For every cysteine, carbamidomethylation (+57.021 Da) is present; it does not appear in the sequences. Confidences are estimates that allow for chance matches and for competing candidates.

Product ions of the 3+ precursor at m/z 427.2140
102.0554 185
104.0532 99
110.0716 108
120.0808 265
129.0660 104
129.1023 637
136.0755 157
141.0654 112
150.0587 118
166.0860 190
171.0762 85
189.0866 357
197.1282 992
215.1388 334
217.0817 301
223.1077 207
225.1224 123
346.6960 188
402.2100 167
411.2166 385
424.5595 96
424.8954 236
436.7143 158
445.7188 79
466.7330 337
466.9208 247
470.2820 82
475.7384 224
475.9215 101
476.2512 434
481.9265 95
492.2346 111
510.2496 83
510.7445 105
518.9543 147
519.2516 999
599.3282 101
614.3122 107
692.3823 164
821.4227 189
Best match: ELSEEGRQKGF (confidence 0.99)
Calculated monoisotopic mass: 1278.6204 Da
Precursor error: -0.2 ppm
Explained intensity: 53%
Protein: Inactive phospholipase C-like protein 1 (PLCL1, Q15111)
Position in protein: 361-371
Taxon: Homo sapiens
Precursor neutral mass: 1278.620 Da
Assignments:
102.0554 185 a(1)
104.0532 99 ?
110.0716 108 ?
120.0808 265 immonium F
129.0660 104 ?
129.1023 637 ?
136.0755 157 ?
141.0654 112 ?
150.0587 118 ?
166.0860 190 y(1)
171.0762 85 ?
189.0866 357 internal SE-CO
197.1282 992 ?
215.1388 334 a(2)
217.0817 301 internal SE
223.1077 207 y(2)
225.1224 123 b(2)-H2O
346.6960 188 y(6)++
402.2100 167 y(7)-H2O++
411.2166 385 y(7)++
424.5595 96 ?
424.8954 236 ?
436.7143 158 ?
445.7188 79 ?
466.7330 337 y(8)-H2O++
466.9208 247 ?
470.2820 82 internal GRQK
475.7384 224 y(8)++
475.9215 101 ?
476.2512 434 ?
481.9265 95 ?
492.2346 111 ?
510.2496 83 y(9)-H2O++
510.7445 105 y(9)-NH3++
518.9543 147 ?
519.2516 999 y(9)++
599.3282 101 ?
614.3122 107 ?
692.3823 164 y(6)
821.4227 189 y(7)

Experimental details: organism=Homo sapiens. Sample details: material: prefrontal cortex, sarkosyl-insoluble filament extract; clinical group: FTLD-TDP type C; extract: sarkosyl-insoluble, chymotrypsin digest; fraction: 1. Digested with chymotrypsin. Spectra were recorded on Q Exactive Plus using HCD fragmentation.